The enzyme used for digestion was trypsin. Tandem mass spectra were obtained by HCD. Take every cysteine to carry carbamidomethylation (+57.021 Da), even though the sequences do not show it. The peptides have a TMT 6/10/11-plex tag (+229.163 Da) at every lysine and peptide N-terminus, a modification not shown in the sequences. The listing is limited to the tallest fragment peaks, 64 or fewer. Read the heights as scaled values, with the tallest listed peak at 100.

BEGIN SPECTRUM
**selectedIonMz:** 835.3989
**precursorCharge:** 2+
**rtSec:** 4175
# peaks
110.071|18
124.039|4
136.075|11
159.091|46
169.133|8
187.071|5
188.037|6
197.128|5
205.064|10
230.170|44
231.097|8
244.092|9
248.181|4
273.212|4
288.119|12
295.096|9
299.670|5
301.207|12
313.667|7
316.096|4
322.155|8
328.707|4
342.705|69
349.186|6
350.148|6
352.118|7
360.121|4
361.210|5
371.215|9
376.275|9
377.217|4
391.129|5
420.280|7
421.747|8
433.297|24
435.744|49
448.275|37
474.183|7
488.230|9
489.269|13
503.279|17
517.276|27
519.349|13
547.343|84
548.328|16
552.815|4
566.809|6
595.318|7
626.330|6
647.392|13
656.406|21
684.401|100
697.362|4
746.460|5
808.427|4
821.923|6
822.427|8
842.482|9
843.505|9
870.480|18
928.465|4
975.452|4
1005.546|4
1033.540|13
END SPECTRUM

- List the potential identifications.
  AFVHWYVGEGM(ox)E
Reliability: almost certain

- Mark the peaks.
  {"110.071": "H immonium", "136.075": "Y immonium", "159.091": "W immonium", "187.071": "internal-GE", "205.064": "internal-GM(ox)", "230.170": "whole tag", "231.097": "y2-CH4SO", "244.092": "internal-GEG", "273.212": "a1", "288.119": "y3-CH4SO", "295.096": "y2", "301.207": "b1", "322.155": "internal-WY-CO", "350.148": "internal-WY", "352.118": "y3", "391.129": "internal-GEGM(ox)", "420.280": "a2", "448.275": "b2", "474.183": "y5-CH4SO", "517.276": "b6²⁺", "519.349": "a3", "547.343": "b3", "566.809": "b7²⁺", "595.318": "b8²⁺", "656.406": "a4", "684.401": "b4", "842.482": "a5", "870.480": "b5", "1005.546": "a6", "1033.540": "b6"}